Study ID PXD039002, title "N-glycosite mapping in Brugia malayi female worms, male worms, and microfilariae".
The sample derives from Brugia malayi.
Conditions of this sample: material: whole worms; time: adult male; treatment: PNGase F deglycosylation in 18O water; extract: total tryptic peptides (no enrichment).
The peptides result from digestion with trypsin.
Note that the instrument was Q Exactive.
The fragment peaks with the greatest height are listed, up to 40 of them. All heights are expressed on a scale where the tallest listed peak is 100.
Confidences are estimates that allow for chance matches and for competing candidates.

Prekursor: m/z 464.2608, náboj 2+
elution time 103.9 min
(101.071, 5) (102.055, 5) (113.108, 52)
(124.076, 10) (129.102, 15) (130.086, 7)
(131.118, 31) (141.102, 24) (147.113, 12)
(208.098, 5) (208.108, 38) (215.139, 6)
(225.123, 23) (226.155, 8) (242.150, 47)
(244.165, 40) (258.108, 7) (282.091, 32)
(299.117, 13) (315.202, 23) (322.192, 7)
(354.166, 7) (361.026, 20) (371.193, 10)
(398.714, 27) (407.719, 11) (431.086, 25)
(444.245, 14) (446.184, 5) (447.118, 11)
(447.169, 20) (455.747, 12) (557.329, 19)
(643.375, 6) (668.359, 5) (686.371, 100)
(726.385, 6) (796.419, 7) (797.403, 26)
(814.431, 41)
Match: IQEIEAPK (confidence 50%) / IQELEAPK (confidence 50%)
The I/L forms fit the peaks equally well.
Neutral mass: 926.507 Da
Annotation for the first candidate:
101.071  immonium Q
102.055  immonium E
129.102  y1-H2O
130.086  y1-NH3
147.113  y1
225.123  b2-NH3
226.155  y2-H2O
242.150  b2
244.165  y2
258.108  QE internal
315.202  y3
354.166  b3-NH3
371.193  b3
398.714  y7-H2O(2+)
407.719  y7(2+)
444.245  y4
455.747  precursor-NH3(2+)
557.329  y5
668.359  y6-H2O
686.371  y6
796.419  y7-H2O
797.403  y7-NH3
814.431  y7